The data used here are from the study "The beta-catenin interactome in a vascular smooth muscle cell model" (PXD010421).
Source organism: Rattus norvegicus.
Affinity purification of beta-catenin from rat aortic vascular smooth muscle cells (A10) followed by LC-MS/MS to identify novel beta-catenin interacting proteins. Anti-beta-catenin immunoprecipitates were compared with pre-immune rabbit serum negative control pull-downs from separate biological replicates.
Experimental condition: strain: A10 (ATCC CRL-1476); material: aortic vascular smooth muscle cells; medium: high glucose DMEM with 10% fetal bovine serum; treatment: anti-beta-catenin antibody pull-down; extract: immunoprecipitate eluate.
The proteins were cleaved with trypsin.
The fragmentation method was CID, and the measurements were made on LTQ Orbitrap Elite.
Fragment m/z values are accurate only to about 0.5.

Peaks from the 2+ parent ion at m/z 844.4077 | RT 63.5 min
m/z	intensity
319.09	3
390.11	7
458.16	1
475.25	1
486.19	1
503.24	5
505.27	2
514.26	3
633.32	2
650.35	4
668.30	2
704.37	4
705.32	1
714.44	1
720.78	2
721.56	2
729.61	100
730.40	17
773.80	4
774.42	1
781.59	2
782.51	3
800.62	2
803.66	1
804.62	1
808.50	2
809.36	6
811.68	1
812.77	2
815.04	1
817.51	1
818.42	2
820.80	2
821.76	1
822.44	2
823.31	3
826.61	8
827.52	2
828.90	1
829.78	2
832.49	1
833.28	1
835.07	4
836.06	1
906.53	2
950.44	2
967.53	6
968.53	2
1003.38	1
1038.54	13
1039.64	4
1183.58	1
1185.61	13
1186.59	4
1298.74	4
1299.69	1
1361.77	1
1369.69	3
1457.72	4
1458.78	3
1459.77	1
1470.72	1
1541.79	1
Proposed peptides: {"[+57.0215]-FNALFAQGNYSEAAK": "70%"}
Precursor neutral mass: 1686.801 Da
Annotation:
- 1038.54: y10
- 1185.61: y11
- 390.11: b3
- 967.53: y9
- 503.24: b4
- 704.37: b6-NH3
- 1298.74: y12
- 1186.59: y11 isotope
- 1039.64: y10 isotope
- 319.09: b2
- 1369.69: y13
- 782.51: y7
- 906.53: b8
- 950.44: y9-NH3
- 633.32: b5-NH3
- 968.53: y9 isotope
- 505.27: y5
- 1541.79: b14
- 1183.58: b10
- 705.32: b6-NH3 isotope
- 1470.72: b13
- 1299.69: y12 isotope